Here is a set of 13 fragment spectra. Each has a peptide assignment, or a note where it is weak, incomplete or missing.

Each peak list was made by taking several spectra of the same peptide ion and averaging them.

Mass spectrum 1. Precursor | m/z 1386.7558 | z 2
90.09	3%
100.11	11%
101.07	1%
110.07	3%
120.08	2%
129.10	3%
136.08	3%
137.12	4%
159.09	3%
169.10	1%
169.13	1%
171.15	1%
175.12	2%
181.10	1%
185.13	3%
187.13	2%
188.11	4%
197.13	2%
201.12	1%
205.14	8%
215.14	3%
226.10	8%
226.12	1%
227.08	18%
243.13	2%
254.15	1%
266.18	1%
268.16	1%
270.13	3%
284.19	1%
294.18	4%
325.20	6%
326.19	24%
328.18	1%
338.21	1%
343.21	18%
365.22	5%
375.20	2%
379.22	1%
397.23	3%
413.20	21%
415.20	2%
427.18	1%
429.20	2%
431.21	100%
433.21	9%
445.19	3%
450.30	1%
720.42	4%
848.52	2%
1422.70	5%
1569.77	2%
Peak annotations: {"110.07": "imm H", "120.08": "imm F", "175.12": "y1", "215.14": "a2", "243.13": "b2", "338.21": "b3-H2O", "720.42": "b7", "1422.70": "y14", "1569.77": "y15"}
Candidates:
* ELLPPVALLEKFPATENAANTVAHAR (60%)

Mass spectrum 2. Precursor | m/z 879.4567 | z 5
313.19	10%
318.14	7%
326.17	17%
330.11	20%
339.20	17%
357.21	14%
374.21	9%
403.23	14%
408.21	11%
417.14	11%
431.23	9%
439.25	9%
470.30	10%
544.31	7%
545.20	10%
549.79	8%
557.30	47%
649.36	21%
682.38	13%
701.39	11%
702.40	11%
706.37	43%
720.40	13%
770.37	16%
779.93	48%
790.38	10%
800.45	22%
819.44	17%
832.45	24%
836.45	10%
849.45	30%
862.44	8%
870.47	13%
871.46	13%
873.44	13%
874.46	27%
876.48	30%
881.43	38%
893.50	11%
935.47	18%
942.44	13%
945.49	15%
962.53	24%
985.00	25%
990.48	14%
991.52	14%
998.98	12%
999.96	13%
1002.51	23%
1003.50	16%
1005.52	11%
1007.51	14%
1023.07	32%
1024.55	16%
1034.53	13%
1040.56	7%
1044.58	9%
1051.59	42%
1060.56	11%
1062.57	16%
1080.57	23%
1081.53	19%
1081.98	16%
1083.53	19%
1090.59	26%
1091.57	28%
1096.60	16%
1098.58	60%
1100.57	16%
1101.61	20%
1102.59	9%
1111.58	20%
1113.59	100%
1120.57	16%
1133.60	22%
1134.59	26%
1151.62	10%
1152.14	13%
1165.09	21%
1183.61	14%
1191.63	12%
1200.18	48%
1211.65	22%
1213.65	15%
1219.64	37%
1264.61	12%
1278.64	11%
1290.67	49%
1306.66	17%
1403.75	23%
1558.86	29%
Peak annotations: {"318.14": "int GPY", "330.11": "b3", "374.21": "y3-NH3", "417.14": "b4", "431.23": "int GPYL", "545.20": "b5", "549.79": "y9++", "682.38": "y17+++", "701.39": "y18+++", "779.93": "y13++", "800.45": "y21+++", "836.45": "y14++", "870.47": "y7", "871.46": "y7 isotope", "1023.07": "y17++", "1051.59": "y18++", "1080.57": "y9-H2O", "1081.53": "y9-NH3", "1098.58": "y9", "1151.62": "y20++", "1152.14": "y20++ isotope", "1200.18": "y21++", "1211.65": "y10", "1558.86": "y13"}
Candidates:
* E[-18.0106]M[+15.9949]ASQQGETM[+15.9949]SGPLHIGLIPTVGPYLLPHIIPMLHQTFPK (90%)
Matched intensity: 28%
Species: Escherichia coli
Order not fixed by the main ion series: E1-A3, Q6-I19, T21-V22, P24-L26, P28-I30, P32-M33, L34-K40

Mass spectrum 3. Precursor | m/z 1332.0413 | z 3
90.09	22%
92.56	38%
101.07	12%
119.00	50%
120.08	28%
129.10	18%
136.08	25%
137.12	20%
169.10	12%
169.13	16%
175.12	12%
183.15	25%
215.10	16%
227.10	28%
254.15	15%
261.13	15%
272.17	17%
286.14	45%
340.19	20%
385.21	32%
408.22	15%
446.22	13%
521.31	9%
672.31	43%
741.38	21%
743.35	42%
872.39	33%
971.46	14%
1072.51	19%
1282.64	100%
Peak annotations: {"101.07": "imm Q", "169.10": "int AP", "175.12": "y1", "215.10": "b2", "227.10": "int PE", "254.15": "int PVG", "272.17": "y2", "286.14": "b3", "340.19": "int PEI", "385.21": "b4", "446.22": "y4", "672.31": "y6", "741.38": "b7", "743.35": "y7", "872.39": "y8", "971.46": "y9", "1072.51": "y10", "1282.64": "y12"}
Candidates:
* DVAVLN[+0.9840]QLPLVQPEIVPVGATIDDTLPITVEAPEACPR (90%)
Matched intensity: 64%
Species: Escherichia coli
Order not fixed by the main ion series: D1-V2, L5-Q7, L8-L26, P27-I28, P33-E34, A35-C36

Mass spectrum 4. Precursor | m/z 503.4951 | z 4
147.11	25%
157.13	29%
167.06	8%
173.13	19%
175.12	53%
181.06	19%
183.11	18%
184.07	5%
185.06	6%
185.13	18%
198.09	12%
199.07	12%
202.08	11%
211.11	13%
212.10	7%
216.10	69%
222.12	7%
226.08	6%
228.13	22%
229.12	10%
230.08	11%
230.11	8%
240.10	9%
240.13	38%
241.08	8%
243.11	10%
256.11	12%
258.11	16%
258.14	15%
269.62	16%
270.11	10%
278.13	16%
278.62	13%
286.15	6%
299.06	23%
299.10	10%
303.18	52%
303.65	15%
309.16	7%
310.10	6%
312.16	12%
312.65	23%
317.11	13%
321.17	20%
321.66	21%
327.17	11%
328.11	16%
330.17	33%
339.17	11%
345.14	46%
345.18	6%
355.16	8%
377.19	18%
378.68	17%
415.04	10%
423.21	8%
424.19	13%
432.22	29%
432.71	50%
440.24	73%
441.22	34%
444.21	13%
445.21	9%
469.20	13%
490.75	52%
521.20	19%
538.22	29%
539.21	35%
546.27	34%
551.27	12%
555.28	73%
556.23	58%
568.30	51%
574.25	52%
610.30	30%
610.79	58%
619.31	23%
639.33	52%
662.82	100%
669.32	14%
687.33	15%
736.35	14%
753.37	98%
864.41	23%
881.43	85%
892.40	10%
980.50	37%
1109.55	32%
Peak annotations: {"175.12": "y1", "184.07": "int NS-H2O", "198.09": "int SQ-H2O", "202.08": "int NS", "211.11": "int EV-H2O", "216.10": "int SQ", "228.13": "int VQ", "229.12": "int EV", "230.08": "int N[+0.9840]N", "230.11": "int QE-CO", "240.10": "int QE-H2O", "240.13": "b2-H2O", "243.11": "int QN", "258.11": "int QE", "258.14": "b2", "278.62": "b5-H2O++", "286.15": "y2-NH3", "299.10": "int N[+0.9840]NS-H2O", "303.18": "y2", "317.11": "int N[+0.9840]NS", "345.14": "int SQE", "345.18": "a3", "355.16": "b3-H2O", "377.19": "y6++", "378.68": "b7-H2O++", "423.21": "y3-NH3", "432.71": "y7-NH3++", "440.24": "y3", "441.22": "y7++", "444.21": "int SQEV", "445.21": "int KN[+0.9840]NS", "469.20": "b4-H2O", "490.75": "y8++", "546.27": "y9-H2O++", "551.27": "y4-NH3", "555.28": "y9++", "556.23": "b5-H2O", "568.30": "y4", "574.25": "b5", "610.30": "y10-H2O++", "610.79": "y10-NH3++", "619.31": "y10++", "639.33": "y5", "662.82": "y11++", "669.32": "b6-H2O", "687.33": "b6", "736.35": "y6-NH3", "753.37": "y6", "864.41": "y7-NH3", "881.43": "y7", "980.50": "y8", "1109.55": "y9"}
Candidates:
* EKN[+0.9840]NSLSQEVQNAQHQR (60%)
* EKNN[+0.9840]SLSQEVQNAQHQR (40%)
Species: Escherichia coli

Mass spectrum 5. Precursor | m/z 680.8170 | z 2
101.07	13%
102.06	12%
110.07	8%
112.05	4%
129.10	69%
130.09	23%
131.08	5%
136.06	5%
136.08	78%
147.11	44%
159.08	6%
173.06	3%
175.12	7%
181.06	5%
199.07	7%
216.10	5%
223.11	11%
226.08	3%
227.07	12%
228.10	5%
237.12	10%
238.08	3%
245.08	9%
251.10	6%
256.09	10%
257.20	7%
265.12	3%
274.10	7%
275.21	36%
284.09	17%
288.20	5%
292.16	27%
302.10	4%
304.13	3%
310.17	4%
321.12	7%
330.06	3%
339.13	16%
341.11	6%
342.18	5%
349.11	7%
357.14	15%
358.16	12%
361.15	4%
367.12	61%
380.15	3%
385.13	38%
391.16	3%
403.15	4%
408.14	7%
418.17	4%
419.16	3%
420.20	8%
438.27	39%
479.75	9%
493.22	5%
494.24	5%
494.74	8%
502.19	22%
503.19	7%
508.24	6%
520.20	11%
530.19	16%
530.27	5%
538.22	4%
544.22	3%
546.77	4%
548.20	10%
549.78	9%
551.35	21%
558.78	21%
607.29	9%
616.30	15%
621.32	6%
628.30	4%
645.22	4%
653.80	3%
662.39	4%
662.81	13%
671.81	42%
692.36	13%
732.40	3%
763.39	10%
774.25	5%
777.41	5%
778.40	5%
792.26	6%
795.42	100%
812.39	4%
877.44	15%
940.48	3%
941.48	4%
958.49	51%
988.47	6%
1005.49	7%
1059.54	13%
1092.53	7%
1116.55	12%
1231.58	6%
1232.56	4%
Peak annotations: {"102.06": "a1", "129.10": "y1-H2O", "130.09": "y1-NH3", "131.08": "int GT-CO", "136.08": "imm Y", "147.11": "y1", "159.08": "int GT", "173.06": "int N[+0.9840]G", "227.07": "b2-H2O", "237.12": "int TY-CO", "245.08": "b2", "257.20": "y2-H2O", "265.12": "int TY", "274.10": "a3", "275.21": "y2", "284.09": "b3-H2O", "292.16": "int YK", "302.10": "b3", "358.16": "int N[+0.9840]EI", "380.15": "int TYN[+0.9840]", "385.13": "b4-H2O", "403.15": "b4", "408.14": "int YN[+0.9840]E", "438.27": "y3", "479.75": "y7++", "530.27": "y8++", "548.20": "b5-H2O", "549.78": "y9-H2O++", "551.35": "y4", "558.78": "y9++", "607.29": "y10-H2O++", "616.30": "y10++", "662.39": "y5-H2O", "671.81": "prec-H2O++", "777.41": "y6-H2O", "778.40": "y6-NH3", "792.26": "b7-H2O", "795.42": "y6", "940.48": "y7-H2O", "941.48": "y7-H2O isotope", "958.49": "y7", "1059.54": "y8", "1116.55": "y9", "1231.58": "y10", "1232.56": "y10 isotope"}
Candidates:
* EN[+0.9840]GTYN[+0.9840]EIYKK (99%)
Matched intensity: 65%
Species: Escherichia coli
Order not fixed by the main ion series: N6-E7

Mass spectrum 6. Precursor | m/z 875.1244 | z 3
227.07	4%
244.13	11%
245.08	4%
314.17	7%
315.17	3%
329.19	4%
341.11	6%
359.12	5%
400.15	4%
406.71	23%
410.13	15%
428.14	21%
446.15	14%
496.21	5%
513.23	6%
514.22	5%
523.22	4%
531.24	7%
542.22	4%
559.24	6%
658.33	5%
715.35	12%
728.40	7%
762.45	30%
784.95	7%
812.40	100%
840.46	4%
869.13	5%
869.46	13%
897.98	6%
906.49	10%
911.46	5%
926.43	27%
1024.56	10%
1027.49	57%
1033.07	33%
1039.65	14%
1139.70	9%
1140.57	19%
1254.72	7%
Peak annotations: {"227.07": "b2-H2O", "245.08": "b2", "315.17": "int NSL", "329.19": "y3", "341.11": "b3-H2O", "359.12": "b3", "406.71": "y8++", "428.14": "b4-H2O", "446.15": "b4", "531.24": "a5", "559.24": "b5", "658.33": "y6", "715.35": "y7", "812.40": "y8", "840.46": "b15-H2O++", "869.13": "prec-H2O+++", "869.46": "prec-NH3+++", "897.98": "b16-NH3++", "906.49": "b16++", "911.46": "b8", "1024.56": "y19-NH3++", "1027.49": "y10", "1033.07": "y19++", "1140.57": "y11"}
Candidates:
* EDNSLPVRKPSFLITNPGSNQGPR (99%)
Matched intensity: 70%
Species: Escherichia coli
Order not fixed by the main ion series: E1-D2, P6-R8, K9-L13, T15-N16, S19-Q21, G22-R24

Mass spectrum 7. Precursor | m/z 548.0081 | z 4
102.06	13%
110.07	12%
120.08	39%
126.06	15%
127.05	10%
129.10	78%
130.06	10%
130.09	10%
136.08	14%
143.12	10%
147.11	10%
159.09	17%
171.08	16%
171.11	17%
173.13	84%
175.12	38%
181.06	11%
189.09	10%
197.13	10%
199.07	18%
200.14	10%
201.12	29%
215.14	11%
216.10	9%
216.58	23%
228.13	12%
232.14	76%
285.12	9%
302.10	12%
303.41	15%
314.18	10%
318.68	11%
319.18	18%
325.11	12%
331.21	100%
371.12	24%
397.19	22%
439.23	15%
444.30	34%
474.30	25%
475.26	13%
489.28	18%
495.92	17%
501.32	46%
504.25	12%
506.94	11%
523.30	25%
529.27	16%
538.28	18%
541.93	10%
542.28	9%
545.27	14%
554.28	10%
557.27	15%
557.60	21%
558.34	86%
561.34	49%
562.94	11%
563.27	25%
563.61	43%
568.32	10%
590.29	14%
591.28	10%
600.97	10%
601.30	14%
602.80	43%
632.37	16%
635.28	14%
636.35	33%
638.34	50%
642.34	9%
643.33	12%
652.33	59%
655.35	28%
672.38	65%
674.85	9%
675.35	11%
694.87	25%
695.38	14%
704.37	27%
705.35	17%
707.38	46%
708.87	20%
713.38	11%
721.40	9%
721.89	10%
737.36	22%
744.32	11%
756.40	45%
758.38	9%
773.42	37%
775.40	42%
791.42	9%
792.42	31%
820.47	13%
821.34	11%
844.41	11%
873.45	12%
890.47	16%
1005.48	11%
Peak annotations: {"102.06": "a1", "110.07": "imm H", "120.08": "imm F", "159.09": "y4+++", "175.12": "y1", "189.09": "a2", "199.07": "b2-H2O", "232.14": "y2", "371.12": "b4-H2O", "475.26": "y4", "495.92": "y12+++", "545.27": "y9-H2O++", "554.28": "y9++", "563.27": "y14+++", "563.61": "y14+++ isotope", "590.29": "y5", "591.28": "y5 isotope", "600.97": "y15+++", "601.30": "y15+++ isotope", "674.85": "y11++", "675.35": "y11++ isotope", "737.36": "y6", "844.41": "y14++"}
Candidates:
* ESGDISN[+0.9840]HQIEQIFDKDGR (99%)
Matched intensity: 21%
Order not fixed by the main ion series: E1-D4, S6-N7, Q9-I10, E11-I13, K16-D17

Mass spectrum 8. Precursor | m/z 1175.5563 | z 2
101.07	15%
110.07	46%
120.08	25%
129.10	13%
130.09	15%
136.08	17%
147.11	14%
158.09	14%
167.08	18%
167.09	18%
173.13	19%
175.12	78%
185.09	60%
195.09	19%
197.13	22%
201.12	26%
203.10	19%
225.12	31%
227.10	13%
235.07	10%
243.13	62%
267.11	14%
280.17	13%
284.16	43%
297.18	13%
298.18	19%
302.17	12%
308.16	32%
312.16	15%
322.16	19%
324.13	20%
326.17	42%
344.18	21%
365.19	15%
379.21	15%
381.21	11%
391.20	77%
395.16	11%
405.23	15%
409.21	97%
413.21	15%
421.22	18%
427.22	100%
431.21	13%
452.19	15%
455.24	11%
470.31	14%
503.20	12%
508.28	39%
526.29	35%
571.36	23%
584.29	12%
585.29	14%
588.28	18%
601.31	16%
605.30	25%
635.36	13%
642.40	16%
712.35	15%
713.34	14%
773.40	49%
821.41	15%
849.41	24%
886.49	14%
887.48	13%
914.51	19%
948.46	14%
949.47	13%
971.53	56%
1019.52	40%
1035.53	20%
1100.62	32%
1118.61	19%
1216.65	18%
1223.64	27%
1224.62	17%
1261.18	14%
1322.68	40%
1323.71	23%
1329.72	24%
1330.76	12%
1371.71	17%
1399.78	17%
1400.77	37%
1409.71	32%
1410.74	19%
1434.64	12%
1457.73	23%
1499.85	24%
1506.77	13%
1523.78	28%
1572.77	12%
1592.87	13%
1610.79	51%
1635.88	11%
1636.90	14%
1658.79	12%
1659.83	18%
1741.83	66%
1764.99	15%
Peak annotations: {"120.08": "imm F", "158.09": "y1-NH3", "175.12": "y1", "225.12": "b2-H2O", "243.13": "b2", "284.16": "int TTV-H2O", "302.17": "int TTV", "326.17": "b3-H2O", "344.18": "b3", "405.23": "y3", "427.22": "b4-H2O", "526.29": "b5-H2O", "821.41": "y16-H2O++", "887.48": "y8-H2O", "1019.52": "y10", "1223.64": "y12", "1224.62": "y12 isotope", "1457.73": "y14", "1572.77": "y15", "1659.83": "y16"}
Candidates:
* ELTTVM[+15.9949]SN[+0.9840]SFGFGGTNATLVMR (90%)
Matched intensity: 26%
Species: Escherichia coli
Order not fixed by the main ion series: E1-L2, T4-M6, S9-F10, G11-F12, G13-L19, V20-M21

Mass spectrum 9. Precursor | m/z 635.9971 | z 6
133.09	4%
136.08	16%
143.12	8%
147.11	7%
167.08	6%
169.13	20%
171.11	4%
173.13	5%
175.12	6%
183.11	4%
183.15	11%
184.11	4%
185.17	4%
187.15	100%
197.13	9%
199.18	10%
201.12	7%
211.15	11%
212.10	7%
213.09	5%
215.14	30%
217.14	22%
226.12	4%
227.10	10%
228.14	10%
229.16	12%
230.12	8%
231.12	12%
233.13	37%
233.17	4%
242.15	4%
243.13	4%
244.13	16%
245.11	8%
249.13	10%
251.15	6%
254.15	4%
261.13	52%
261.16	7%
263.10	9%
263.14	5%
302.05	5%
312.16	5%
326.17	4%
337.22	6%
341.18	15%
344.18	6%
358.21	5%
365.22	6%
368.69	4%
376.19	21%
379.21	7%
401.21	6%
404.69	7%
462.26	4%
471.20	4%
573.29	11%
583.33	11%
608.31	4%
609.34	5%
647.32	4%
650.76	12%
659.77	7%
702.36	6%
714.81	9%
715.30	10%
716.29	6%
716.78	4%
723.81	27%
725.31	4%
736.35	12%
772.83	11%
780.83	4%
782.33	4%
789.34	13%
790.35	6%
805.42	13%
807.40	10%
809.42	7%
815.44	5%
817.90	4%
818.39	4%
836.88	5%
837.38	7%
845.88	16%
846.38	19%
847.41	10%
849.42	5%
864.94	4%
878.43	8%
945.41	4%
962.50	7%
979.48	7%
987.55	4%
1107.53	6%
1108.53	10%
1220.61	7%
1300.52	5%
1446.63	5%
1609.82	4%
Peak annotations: {"136.08": "imm Y", "175.12": "y1", "249.13": "a2", "368.69": "y6++", "379.21": "y3", "573.29": "y5", "736.35": "y6", "790.35": "y7-NH3", "805.42": "y14++", "807.40": "y7", "864.94": "y15-H2O++", "878.43": "y8", "979.48": "y9", "1107.53": "b9-H2O", "1108.53": "y10", "1220.61": "b10-H2O", "1609.82": "y14"}
Candidates:
* EFFDLRPYGLIQMLDLLHPIYKETAAYGHFGR (90%)
Matched intensity: 14%
Species: Escherichia coli
Order not fixed by the main ion series: E1-H18, P19-K22, G28-H29, F30-G31

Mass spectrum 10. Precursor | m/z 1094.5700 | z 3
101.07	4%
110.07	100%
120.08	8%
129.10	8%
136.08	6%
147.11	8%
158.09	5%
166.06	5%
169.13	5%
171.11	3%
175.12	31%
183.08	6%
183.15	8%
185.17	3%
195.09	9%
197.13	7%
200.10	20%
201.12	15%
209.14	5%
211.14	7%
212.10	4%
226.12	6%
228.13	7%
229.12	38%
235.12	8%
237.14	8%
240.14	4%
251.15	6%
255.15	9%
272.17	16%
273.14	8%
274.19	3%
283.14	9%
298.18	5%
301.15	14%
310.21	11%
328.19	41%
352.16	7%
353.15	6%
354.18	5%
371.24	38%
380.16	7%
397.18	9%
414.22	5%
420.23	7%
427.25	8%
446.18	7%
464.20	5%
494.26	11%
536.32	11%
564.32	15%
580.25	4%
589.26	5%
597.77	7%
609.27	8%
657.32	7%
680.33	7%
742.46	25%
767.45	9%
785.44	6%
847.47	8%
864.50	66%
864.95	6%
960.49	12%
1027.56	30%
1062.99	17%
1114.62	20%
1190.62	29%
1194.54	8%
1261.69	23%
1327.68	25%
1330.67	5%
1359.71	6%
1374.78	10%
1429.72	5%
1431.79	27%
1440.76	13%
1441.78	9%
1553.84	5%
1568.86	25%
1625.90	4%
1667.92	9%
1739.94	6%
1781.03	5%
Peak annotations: {"110.07": "imm H", "136.08": "imm Y", "158.09": "y1-NH3", "169.13": "int VP-CO", "175.12": "y1", "183.15": "int PI-CO", "197.13": "int VP", "201.12": "a2", "209.14": "int VH-CO", "211.14": "int PI", "212.10": "int NP", "226.12": "int PGA", "229.12": "b2", "235.12": "y4-NH3++", "237.14": "int VH", "251.15": "int LH", "255.15": "y2-NH3", "272.17": "y2", "283.14": "int PGAG", "328.19": "b3", "371.24": "y3", "397.18": "int PGAGN", "414.22": "int LHY", "427.25": "b4", "464.20": "int HYY", "494.26": "int PPIAD", "536.32": "a5", "564.32": "b5", "657.32": "b14-NH3++", "767.45": "y7", "847.47": "y8-NH3", "864.50": "y8", "864.95": "b18++", "960.49": "b10", "1027.56": "y9", "1190.62": "y10", "1327.68": "y11", "1359.71": "y26++", "1429.72": "b15", "1440.76": "y12", "1441.78": "y12 isotope", "1553.84": "y13", "1739.94": "y15"}
Candidates:
* DLVVHPGAGNPDGTVLN[+0.9840]ALLHYYPPIADVPR (99%)
Matched intensity: 64%
Species: Escherichia coli
Order not fixed by the main ion series: D1-L2, P6-N10, P11-V15, N17-A18, P25-D28

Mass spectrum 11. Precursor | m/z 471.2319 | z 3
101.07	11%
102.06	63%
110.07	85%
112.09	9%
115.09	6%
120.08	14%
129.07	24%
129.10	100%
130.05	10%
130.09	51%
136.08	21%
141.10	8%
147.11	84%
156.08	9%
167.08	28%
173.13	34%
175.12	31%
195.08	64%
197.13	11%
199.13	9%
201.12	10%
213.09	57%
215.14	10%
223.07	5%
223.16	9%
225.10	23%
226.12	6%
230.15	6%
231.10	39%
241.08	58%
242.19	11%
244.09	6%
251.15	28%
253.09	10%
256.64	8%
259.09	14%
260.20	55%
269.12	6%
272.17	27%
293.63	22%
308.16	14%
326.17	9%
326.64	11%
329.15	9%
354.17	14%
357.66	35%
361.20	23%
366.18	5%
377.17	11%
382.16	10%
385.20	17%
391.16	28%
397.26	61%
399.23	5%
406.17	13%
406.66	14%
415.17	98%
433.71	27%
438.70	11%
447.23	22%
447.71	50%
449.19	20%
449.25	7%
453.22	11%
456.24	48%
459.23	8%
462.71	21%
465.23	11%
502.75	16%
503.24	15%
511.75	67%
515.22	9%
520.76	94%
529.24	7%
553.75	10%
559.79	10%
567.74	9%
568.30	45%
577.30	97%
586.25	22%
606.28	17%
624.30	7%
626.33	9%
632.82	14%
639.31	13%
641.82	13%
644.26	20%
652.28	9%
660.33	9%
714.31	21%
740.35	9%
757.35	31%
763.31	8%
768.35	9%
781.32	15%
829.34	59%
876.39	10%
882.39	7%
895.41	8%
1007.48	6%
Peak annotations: {"102.06": "a1", "110.07": "imm H", "112.09": "imm R-NH3", "129.10": "y1-H2O", "130.09": "y1-NH3", "147.11": "y1", "199.13": "y3++", "223.16": "int HL-CO", "225.10": "int N[+0.9840]H-CO", "231.10": "a2", "241.08": "b2-H2O", "242.19": "y2-H2O", "244.09": "int EN", "251.15": "int HL", "253.09": "int N[+0.9840]H", "256.64": "y4++", "259.09": "b2", "260.20": "y2", "354.17": "b3-H2O", "366.18": "int N[+0.9840]HL", "385.20": "y9+++", "397.26": "y3", "399.23": "int LER", "447.23": "y7-H2O++", "456.24": "y7++", "465.23": "prec-H2O+++", "511.75": "y8-H2O++", "515.22": "int RENN[+0.9840]", "520.76": "y8++", "529.24": "int EREN", "567.74": "b9-H2O++", "568.30": "y9-H2O++", "577.30": "y9++", "626.33": "y5", "632.82": "y10-H2O++", "639.31": "b5-H2O", "641.82": "y10++", "768.35": "b6-H2O", "882.39": "b7-H2O"}
Candidates:
* EELERENN[+0.9840]HLK (95%)
* EELEREN[+0.9840]NHLK (5%)
Matched intensity: 52%
Species: Escherichia coli
Order not fixed by the main ion series: R5-E6

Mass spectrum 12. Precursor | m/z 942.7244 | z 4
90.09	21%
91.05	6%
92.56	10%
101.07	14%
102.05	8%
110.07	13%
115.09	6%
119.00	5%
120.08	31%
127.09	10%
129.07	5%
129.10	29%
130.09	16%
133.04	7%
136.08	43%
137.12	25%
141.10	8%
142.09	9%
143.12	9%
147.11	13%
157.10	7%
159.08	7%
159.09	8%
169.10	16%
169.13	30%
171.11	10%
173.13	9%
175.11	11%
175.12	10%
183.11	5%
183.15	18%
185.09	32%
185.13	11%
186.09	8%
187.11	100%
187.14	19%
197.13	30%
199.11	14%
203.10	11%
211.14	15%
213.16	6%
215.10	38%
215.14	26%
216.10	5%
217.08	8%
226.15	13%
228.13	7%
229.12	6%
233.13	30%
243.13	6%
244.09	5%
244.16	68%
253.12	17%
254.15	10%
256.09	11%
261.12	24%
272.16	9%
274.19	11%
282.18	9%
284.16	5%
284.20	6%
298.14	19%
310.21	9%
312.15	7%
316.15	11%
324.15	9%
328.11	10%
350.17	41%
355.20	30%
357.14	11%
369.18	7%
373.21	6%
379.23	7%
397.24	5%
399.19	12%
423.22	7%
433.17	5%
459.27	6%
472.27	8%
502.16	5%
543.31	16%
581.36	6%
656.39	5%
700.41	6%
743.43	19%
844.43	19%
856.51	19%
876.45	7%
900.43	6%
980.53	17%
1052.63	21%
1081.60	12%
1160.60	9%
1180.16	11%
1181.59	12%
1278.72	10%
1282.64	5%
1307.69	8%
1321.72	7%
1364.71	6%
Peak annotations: {"102.05": "imm E", "120.08": "imm F", "129.10": "y1-H2O", "130.09": "y1-NH3", "133.04": "imm C(cam)", "147.11": "y1", "187.11": "y3++", "215.10": "b2", "226.15": "y2-H2O", "244.16": "y2", "272.16": "y5++", "282.18": "int API", "284.20": "int IAV", "298.14": "b3-H2O", "310.21": "int PVI", "316.15": "b3", "324.15": "int PEP", "328.11": "int DPD", "355.20": "y3-H2O", "373.21": "y3", "397.24": "int PVIS", "399.19": "b4-H2O", "423.22": "int PEPV", "472.27": "y4", "543.31": "y5", "581.36": "int PVISIA", "656.39": "y6", "743.43": "y7", "856.51": "y8", "1052.63": "y10", "1278.72": "y12"}
Candidates:
* DVTTGDTLC[+57.0215]DPDAPIILERMEFPEPVISIAVEPK (90%)
Matched intensity: 40%
Species: Escherichia coli
Order not fixed by the main ion series: D1-V2, T4-F22, P23-E24, P25-V26

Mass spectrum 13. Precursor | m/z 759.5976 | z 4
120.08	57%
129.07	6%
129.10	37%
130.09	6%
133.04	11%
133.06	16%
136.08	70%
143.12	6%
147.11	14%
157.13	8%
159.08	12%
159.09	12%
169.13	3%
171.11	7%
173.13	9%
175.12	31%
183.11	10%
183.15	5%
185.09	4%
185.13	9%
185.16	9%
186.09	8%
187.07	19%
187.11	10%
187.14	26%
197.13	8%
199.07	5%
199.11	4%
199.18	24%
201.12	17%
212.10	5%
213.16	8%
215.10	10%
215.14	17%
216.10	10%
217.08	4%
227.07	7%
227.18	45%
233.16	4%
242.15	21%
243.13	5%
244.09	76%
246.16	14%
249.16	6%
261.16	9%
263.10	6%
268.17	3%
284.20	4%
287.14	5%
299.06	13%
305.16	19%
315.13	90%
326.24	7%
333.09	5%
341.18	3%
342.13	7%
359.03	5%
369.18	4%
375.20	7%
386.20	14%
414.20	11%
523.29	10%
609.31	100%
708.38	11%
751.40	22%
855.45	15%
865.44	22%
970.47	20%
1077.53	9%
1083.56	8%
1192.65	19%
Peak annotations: {"120.08": "imm F", "133.04": "imm C(cam)", "143.12": "int AV-CO", "159.08": "int EG-CO", "169.13": "int VP-CO", "171.11": "int AV", "175.12": "y1", "187.07": "int EG", "187.14": "int TI-CO", "197.13": "int VP", "199.11": "int PT", "212.10": "int NP", "215.14": "int TI", "216.10": "a2", "227.07": "b2-NH3", "244.09": "b2", "246.16": "y2", "263.10": "int DF", "268.17": "int AVP", "287.14": "a3", "305.16": "y5++", "315.13": "b3", "333.09": "int GC[+57.0215]D", "342.13": "int PDE", "375.20": "y3", "386.20": "a4", "414.20": "b4", "609.31": "y5", "708.38": "y6", "855.45": "y7", "970.47": "y8", "1083.56": "y9"}
Candidates:
* DQAVPPTIN[+0.9840]LDNPDEGC[+57.0215]DLDFVPHEAR (50%)
* DQAVPPTINLDN[+0.9840]PDEGC[+57.0215]DLDFVPHEAR (40%)
Species: Escherichia coli

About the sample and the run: Sample source (organism): Escherichia coli. Which fragmentation method? HCD.